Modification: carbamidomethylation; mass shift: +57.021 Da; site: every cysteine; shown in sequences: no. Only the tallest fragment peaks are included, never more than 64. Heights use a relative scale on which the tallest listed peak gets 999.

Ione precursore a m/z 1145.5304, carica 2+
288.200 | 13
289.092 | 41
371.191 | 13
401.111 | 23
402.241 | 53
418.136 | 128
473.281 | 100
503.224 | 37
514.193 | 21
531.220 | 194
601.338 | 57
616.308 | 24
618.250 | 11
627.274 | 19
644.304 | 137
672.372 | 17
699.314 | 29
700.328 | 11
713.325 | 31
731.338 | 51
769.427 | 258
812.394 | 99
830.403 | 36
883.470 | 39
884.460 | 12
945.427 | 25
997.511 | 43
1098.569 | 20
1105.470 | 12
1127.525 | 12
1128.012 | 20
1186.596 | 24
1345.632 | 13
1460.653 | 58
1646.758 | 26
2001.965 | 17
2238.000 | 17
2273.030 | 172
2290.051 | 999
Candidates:
  CQEILSVDCSTNNPAQANLR - 0.99
Formula: C91H152N30O35S2
Calculated mass: 2289.0478 Da
Precursor error: -0.7 ppm
Explained intensity: 89%
Backbone bonds with an ion: 17 of 19
Protein's organism: Mus musculus
Stretches of unproven order: C1-Q2, L19-R20
Peak labels: {"2290.051": "prec", "769.427": "y7", "531.220": "b4", "644.304": "b5", "418.136": "b3", "473.281": "y4", "812.394": "b7-H2O", "1460.653": "y13", "601.338": "y5", "402.241": "y3", "731.338": "b6", "997.511": "y9", "289.092": "b2", "883.470": "y8", "503.224": "a4", "830.403": "b7", "713.325": "b6-H2O", "1646.758": "y15", "945.427": "b8", "616.308": "a5", "401.111": "b3-NH3", "514.193": "b4-NH3", "1098.569": "y10", "627.274": "b5-NH3", "2001.965": "y18", "672.372": "y6", "1345.632": "y12", "371.191": "internal QEI", "288.200": "y2", "1105.470": "b9"}

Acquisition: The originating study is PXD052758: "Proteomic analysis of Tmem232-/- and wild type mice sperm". Biological source: Mus musculus. Experimental condition: material: sperm from caudal epididymis; time: 8 weeks old; multiplexed genotypes: Tmem232 knockout and wild type. Cleaved with trypsin. Which instrument? timsTOF Pro. Multiply charged fragments may be listed at their singly charged m/z, since the data were charge-deconvoluted.